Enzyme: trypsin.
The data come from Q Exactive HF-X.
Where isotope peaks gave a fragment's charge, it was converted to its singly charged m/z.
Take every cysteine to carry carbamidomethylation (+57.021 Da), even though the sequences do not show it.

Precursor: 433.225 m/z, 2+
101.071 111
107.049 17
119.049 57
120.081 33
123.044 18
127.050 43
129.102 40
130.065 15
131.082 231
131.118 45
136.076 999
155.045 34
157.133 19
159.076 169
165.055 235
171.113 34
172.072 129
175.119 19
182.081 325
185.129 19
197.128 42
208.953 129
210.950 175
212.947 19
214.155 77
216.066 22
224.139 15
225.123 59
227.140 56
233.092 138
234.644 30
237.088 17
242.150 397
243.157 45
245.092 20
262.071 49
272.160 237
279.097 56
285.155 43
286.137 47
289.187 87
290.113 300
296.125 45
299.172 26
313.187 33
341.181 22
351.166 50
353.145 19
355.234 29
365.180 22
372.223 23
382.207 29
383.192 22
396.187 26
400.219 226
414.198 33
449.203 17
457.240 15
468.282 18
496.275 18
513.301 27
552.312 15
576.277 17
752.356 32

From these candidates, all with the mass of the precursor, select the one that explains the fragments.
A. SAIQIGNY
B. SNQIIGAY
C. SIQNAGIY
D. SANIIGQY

SAIQIGNY, labeled A.

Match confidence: 99%
Fragment ions: {"immonium Q": 101.07, "a(2)": 131.08, "immonium Y": 136.08, "int AI-CO": 157.13, "b(2)": 159.08, "int IG": 171.11, "int GN": 172.07, "y(1)": 182.08, "int AI": 185.13, "int IQ-CO": 214.16, "int IQ": 242.15, "b(3)": 272.16, "y(2)-NH3": 279.10, "int IGN": 285.16, "y(2)": 296.13, "int QIG": 299.17, "int AIQ": 313.19, "y(3)": 353.15, "int IQI": 355.23, "a(4)": 372.22, "b(4)-H2O": 382.21, "b(4)-NH3": 383.19, "b(4)": 400.22, "y(4)-NH3": 449.20, "b(5)-NH3": 496.28, "b(5)": 513.30, "b(6)-H2O": 552.31}